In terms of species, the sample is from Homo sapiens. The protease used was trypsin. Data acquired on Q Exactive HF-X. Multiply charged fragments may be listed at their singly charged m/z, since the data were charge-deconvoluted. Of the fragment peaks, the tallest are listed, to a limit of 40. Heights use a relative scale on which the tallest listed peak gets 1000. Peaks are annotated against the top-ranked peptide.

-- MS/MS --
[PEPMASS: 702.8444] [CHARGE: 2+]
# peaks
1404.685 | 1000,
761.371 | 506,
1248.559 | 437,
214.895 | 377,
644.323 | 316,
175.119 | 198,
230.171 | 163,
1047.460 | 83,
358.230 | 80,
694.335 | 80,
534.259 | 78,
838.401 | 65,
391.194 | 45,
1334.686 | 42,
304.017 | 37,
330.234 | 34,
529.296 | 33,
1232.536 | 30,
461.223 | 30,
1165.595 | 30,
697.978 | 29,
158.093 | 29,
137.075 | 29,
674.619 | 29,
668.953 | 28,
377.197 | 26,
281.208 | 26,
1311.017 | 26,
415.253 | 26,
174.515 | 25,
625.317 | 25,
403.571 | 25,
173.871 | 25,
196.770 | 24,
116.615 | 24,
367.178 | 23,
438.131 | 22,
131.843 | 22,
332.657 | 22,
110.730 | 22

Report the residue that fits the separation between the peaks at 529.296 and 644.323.
The spacing comes out at 115.027. That corresponds to aspartate (D), residue mass 115.027.

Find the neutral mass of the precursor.
1403.674 Da, the result of (m/z minus 1.00728) times 2.

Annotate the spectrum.
158.093 = y1-NH3; 175.119 = y1; 230.171 = whole tag; 330.234 = a1; 358.230 = b1; 391.194 = b5++; 415.253 = b2; 461.223 = b7-H2O++; 529.296 = b3; 534.259 = b8++; 644.323 = b4; 694.335 = precursor-NH3++; 761.371 = y6; 838.401 = b6; 1047.460 = y9; 1404.685 = precursor

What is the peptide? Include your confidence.
(tmt)-QGNDHGTQYR (0.99)

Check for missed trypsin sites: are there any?
No missed sites.

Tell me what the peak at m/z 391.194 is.
You are looking at b5++ at m/z 391.194, which corresponds to the first 5 residues (QGNDH), charge 2+.